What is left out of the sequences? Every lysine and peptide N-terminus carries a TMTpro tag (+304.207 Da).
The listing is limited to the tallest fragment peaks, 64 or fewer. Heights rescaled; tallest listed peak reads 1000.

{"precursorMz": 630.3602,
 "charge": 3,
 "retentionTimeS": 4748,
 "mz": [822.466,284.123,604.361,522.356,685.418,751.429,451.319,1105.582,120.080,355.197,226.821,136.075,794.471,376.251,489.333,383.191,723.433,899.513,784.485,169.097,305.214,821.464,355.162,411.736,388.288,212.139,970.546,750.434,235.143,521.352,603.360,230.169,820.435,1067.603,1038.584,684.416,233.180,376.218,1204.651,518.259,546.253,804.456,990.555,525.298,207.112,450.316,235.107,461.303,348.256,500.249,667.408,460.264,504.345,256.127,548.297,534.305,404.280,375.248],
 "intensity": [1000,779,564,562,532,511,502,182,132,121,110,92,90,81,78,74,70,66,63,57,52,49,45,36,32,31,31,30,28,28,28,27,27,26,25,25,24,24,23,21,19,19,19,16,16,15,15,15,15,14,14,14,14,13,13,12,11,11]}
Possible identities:
  ALDFAPADVYAK: 99%
PTMs: only the fixed ones; Formula: C76[13C]14H139N15[15N]4O24; Bond coverage: 11 of 11; Protein match: Putative disulphide-isomerase (Bd1341, Q6MNB8); Taxon: Bdellovibrio bacteriovorus; Measured neutral mass: 1888.059 Da; Residues the ladder does not order: none
Fragment ions:
mz,ion
822.466,b(5)
284.123,int PAD
604.361,b(3)
522.356,y(2)
685.418,y(3)
751.429,b(4)
451.319,y(1)
1105.582,b(8)
120.080,Imm-F
136.075,Imm-Y
794.471,a(5)
376.251,b(1)
489.333,b(2)
383.191,int PADV
723.433,a(4)
899.513,y(5)
784.485,y(4)
169.097,int AP
305.214,whole tag
355.162,int APAD
970.546,y(6)
1067.603,y(7)
1204.651,b(9)
546.253,int PADVY
804.456,b(5)-H2O
990.555,b(7)
525.298,y(7)-H2O²⁺
207.112,int YA-CO
235.107,int YA
348.256,a(1)
667.408,y(3)-H2O
504.345,y(2)-H2O
534.305,y(7)²⁺

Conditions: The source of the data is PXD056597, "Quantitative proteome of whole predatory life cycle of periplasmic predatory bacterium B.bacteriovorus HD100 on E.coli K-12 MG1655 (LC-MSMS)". Sample species: Bdellovibrio bacteriovorus HD100. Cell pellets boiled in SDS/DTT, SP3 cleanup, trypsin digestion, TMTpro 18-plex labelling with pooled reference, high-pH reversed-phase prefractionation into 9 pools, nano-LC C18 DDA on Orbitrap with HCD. Experimental condition: strain: HD100 and K-12 MG1655; material: cell pellet; genotype: wild type; medium: Ca/HEPES buffer. The sample was digested using trypsin. Source instrument: Orbitrap Fusion Lumos.